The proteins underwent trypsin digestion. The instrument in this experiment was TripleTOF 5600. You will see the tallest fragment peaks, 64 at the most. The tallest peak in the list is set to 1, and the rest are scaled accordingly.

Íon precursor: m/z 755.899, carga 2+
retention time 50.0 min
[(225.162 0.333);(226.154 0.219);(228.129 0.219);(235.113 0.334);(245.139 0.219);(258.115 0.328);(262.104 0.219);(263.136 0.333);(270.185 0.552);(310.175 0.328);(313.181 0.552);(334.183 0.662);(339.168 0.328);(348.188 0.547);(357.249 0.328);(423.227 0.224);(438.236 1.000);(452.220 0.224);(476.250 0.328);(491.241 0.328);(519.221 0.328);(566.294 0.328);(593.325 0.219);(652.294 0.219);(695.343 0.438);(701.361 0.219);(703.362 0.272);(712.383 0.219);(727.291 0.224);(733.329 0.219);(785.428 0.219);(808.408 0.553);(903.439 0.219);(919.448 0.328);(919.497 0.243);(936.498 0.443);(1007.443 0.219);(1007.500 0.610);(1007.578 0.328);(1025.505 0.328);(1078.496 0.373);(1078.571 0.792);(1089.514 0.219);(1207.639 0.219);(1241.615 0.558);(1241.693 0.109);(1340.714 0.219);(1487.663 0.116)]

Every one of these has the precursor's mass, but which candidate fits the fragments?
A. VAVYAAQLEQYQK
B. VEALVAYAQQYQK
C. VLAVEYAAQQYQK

A, sequence VAVYAAQLEQYQK. Number of matched b and y ions: 8 for A, 2 for B and 2 for C.

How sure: almost certain, 99%
Ion assignments:
270.185	b3
438.236	y3
566.294	y4
695.343	y5
808.408	y6
919.448	y7-NH3
1007.500	y8
1078.571	y9
1241.615	y10